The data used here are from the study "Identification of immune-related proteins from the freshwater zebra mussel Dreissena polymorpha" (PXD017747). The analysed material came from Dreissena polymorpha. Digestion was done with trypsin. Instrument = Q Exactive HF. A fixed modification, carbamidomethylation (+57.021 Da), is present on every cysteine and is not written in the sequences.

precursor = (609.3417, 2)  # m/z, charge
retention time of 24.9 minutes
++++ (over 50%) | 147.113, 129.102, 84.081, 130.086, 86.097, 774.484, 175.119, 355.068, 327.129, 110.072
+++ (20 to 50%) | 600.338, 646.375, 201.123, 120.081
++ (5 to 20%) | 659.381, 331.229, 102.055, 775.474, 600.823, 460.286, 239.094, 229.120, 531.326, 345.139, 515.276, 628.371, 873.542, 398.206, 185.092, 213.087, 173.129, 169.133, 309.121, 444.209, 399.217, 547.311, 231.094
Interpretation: ETNVKVESAIK
Match probability: 50%
Alternative assignments: ETNVKVESALK, 50%
Peak identities (best match):
147.113,y1+
331.229,y3+
547.311,y5+
646.375,y6+
774.484,y7+
873.542,y8+
231.094,b2+
345.139,b3+
444.209,b4+
129.102,y1-H2O+
130.086,y1-NH3+
628.371,y6-H2O+
213.087,b2-H2O+
327.129,b3-H2O+
102.055,a1+
600.338,p-H2O++
600.823,p-NH3++
201.123,int(VE-CO)
229.120,int(VE)
84.081,Imm-K-NH3
86.097,Imm-L/I